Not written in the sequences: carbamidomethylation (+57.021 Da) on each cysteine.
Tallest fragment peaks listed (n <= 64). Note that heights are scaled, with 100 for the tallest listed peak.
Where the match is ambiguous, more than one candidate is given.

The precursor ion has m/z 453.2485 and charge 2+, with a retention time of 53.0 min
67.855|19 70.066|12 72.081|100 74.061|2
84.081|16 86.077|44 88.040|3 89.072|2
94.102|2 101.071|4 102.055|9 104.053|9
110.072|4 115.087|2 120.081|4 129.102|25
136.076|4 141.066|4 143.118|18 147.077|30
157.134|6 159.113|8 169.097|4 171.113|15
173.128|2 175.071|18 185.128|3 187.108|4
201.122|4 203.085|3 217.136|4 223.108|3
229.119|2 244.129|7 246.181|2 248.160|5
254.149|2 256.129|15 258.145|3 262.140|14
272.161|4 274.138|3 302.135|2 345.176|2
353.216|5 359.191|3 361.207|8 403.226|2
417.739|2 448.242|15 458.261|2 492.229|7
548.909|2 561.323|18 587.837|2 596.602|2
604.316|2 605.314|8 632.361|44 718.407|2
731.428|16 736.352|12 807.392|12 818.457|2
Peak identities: imm. V (72.081) | imm. K-17 (84.081) | imm. D (88.040) | y1-18 (129.102) | a2 (147.077) | AL-28 internal (157.134) | SV-28 internal (159.113) | SV-18 internal (169.097) | LS-28 internal (173.128) | b2 (175.071) | AL internal (185.128) | SV internal (187.108) | LS internal (201.122) | y2-18 (244.129) | b3-18 (256.129) | SVA internal (258.145) | y2 (262.140) | y5-18^2 (272.161) | b3 (274.138) | SVD internal (302.135) | b4 (345.176) | y3 (361.207) | y4 (448.242) | b5 (458.261) | y5 (561.323) | y6 (632.361) | y7 (731.428) | y8 (818.457)
Sequence: SSVALSVDK
Confidence: 0.99
PTMs: none | Chemical formula: C38H68N10O15 | Calculated mass: 904.4866 Da | Precursor mass error: -4.5 ppm | Intensity explained: 62% | Protein match: Microtubule-associated protein 4 (Map4, Q5M7W5) | Position in protein: 872-880 | Protein's organism: Rattus norvegicus | Order taken from the database: D8-K9
Probable co-eluting peptide: VAMIDETK, charge 2, m/z 453.73; its peaks: b2 (171.113) | y2 (248.160) | y4 (492.229) | y5 (605.314) | y6 (736.352) | y7 (807.392)

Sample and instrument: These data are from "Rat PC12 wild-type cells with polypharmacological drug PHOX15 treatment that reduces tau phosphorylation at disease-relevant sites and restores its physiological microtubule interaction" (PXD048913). Organism: Rattus norvegicus. The peptides result from digestion with trypsin. Instrument: Q Exactive.